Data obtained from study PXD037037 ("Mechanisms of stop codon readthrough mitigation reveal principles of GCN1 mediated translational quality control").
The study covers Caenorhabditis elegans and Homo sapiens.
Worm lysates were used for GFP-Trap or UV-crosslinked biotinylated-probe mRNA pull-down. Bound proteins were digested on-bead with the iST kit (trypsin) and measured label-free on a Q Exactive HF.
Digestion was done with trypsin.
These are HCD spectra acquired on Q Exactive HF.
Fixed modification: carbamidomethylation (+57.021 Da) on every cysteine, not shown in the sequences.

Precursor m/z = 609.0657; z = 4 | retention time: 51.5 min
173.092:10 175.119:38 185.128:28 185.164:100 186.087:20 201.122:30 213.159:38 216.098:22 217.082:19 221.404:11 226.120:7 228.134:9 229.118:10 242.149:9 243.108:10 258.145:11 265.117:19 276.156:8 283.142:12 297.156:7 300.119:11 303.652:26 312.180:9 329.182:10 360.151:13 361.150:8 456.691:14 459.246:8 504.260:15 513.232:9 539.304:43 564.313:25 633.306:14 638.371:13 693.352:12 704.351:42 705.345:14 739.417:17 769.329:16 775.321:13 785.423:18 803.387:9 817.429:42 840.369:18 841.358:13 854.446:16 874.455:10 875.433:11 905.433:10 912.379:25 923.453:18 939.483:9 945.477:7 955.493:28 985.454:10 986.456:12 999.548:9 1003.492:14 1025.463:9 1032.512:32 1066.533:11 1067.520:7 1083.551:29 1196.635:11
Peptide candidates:
1. VLATEDRSDHLIQTDTVNLHR, 0.99
Modifications: none
Elemental formula: C102H169N33O36
Monoisotopic mass: 2432.2408 Da
Protein match: Ras-related protein Rab-9A (RAB9A, P51151)
Protein's organism: Homo sapiens
Neutral mass: 2432.234 Da
Order not fixed by the main ion series: V1-L2, A3-L11, N18-L19
Peak assignments: 175.119 y1; 312.180 y2; 539.304 y4; 638.371 y5; 739.417 y6; 854.446 y7; 955.493 y8; 1083.551 y9; 1196.635 y10; 213.159 b2; 1066.533 y9-NH3; 185.164 a2